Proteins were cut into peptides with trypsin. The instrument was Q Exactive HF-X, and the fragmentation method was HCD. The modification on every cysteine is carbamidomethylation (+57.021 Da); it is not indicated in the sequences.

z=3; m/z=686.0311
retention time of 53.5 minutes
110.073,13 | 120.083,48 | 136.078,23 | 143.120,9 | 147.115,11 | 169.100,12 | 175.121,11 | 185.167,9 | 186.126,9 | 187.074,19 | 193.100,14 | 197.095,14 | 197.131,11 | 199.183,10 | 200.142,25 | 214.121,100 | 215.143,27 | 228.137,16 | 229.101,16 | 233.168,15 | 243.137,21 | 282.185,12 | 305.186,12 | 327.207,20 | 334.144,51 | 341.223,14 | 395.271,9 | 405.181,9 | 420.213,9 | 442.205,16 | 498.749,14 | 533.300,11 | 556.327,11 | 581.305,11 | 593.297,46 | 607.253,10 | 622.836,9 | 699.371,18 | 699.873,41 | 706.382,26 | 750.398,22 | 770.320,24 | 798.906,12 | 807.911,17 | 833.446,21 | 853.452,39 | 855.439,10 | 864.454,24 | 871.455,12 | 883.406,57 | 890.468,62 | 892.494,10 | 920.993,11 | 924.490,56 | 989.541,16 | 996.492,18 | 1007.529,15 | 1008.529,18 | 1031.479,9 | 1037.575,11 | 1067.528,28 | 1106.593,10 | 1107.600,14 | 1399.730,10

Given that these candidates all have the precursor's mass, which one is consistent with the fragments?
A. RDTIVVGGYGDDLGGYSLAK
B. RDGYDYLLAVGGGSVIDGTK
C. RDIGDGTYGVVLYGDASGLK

B = RDGYDYLLAVGGGSVIDGTK.

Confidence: fairly high, 90%
Interpreted peaks:
y1+	147.115
y3+	305.186
y4+	420.213
y5+	533.300
y9+	833.446
y10+	890.468
y11+	989.541
y17++	864.454
b5+	607.253
b6+	770.320
b7+	883.406
b7++	442.205
b8+	996.492
b8++	498.749
b9+	1067.528
int. VGG	214.121
int. AVG	228.137
int. LAVG	341.223
Imm-Y	136.078
Probable co-eluting peptide: GEFIAFIGTSGSGK (2+), giving b2+ 187.074, b3+ 334.144, y7+ 593.297, y8+ 706.382, y9+ 853.452, y10+ 924.490, y11+ 1037.575